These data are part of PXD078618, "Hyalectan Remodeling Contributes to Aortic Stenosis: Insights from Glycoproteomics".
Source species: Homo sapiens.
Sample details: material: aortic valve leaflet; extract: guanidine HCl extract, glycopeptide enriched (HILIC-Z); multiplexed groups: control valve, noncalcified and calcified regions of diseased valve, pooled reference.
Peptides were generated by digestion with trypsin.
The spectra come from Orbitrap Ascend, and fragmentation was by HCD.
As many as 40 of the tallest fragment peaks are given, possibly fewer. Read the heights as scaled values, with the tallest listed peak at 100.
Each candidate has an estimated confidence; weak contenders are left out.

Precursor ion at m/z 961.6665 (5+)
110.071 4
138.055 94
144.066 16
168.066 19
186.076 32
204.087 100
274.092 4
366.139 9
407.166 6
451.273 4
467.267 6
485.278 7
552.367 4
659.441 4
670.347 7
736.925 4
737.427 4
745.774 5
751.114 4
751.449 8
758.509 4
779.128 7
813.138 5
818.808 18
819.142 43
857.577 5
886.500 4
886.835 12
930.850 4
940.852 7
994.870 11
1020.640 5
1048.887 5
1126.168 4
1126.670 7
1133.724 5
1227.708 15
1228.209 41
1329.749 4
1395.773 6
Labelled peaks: nothing assigned
Proposed peptide: unidentified